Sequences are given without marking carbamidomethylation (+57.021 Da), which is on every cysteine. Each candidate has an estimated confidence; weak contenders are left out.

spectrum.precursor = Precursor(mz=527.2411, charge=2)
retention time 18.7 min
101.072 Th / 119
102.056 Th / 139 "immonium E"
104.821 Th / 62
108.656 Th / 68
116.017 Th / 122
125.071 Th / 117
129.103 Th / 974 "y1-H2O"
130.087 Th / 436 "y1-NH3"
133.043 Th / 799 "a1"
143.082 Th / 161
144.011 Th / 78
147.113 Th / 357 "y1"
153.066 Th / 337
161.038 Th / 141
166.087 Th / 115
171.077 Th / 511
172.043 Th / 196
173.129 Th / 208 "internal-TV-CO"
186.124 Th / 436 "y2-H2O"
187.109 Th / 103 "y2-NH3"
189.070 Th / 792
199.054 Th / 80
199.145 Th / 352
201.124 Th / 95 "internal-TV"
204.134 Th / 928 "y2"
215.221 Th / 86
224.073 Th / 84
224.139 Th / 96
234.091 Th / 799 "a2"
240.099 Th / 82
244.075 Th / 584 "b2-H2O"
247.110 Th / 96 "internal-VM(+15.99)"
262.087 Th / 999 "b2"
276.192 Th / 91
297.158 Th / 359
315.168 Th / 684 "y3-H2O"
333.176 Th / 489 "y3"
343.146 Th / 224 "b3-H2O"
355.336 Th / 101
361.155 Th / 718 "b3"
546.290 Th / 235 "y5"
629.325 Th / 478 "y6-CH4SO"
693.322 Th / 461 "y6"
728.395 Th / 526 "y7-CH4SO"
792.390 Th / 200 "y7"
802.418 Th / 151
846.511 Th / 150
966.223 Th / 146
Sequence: CTVM(+15.99)NVEGK
Probability correct: 99%
Molecular formula: C41H72N12O16S2
Share of listed intensity explained: 70%
Bond coverage: 6 of 8
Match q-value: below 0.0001
From protein: Large ribosomal subunit protein uL23 (rplW, A0A0B7GX70)
Residues whose order the peaks leave open: C1-T2, N5-V6

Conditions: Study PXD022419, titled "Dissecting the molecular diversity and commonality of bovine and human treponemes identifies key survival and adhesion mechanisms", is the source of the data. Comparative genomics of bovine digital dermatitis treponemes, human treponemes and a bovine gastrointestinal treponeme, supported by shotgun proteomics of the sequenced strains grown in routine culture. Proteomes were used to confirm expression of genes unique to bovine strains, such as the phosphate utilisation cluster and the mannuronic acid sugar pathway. Experimental condition: material: cell pellet. The proteins underwent trypsin digestion. Measurements were performed with Q Exactive as the instrument.